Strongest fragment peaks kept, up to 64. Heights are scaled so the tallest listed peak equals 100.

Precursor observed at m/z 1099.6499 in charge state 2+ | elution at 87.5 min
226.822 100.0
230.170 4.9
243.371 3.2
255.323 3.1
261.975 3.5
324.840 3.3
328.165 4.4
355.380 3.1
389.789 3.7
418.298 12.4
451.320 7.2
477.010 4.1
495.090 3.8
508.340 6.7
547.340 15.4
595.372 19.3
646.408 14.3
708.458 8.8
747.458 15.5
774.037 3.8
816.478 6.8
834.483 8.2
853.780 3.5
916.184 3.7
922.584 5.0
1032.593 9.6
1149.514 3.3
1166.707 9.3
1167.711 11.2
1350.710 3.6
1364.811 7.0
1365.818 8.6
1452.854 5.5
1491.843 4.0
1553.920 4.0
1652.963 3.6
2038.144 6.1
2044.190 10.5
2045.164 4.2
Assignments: 451.320 (y1 +K[TMTpro]), 508.340 (y2 +G), 595.372 (y3 +S), 708.458 (y4 +I), 922.584 (y6 +TL), 1166.707 (y8 +PF), 1364.811 (y10 +PT), 418.298 (b1 +[TMTpro]-L), 547.340 (b2 +E), 646.408 (b3 +V), 747.458 (b4 +T), 834.483 (b5 +S), 1032.593 (b7 +PT), 816.478 (b5-H2O), 1167.711 (y8 isotope), 1365.818 (y10 isotope)
Plausible peptides:
- [TMTpro]-LEVTSPTPFTLISGK[TMTpro] (high, 99%)
Modified residues: a TMTpro tag on the N-terminus and a TMTpro tag on K15 | Chemical formula: C89[13C]14H170N18[15N]4O29 | Calculated monoisotopic mass: 2197.2855 Da | Explained intensity: 46% | From protein: Uncharacterized protein (Bd2383, Q6MKK5) | Residues: 55-69 | Taxon: Bdellovibrio bacteriovorus | Observed mass: 2197.285 Da

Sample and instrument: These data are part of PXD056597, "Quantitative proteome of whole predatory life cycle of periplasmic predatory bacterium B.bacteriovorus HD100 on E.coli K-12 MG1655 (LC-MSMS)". The biological material was derived from Bdellovibrio bacteriovorus HD100. Sample details: strain: HD100 and K-12 MG1655; material: cell pellet; genotype: wild type; medium: Ca/HEPES buffer. Digestion protease: trypsin. Acquired on Orbitrap Fusion Lumos.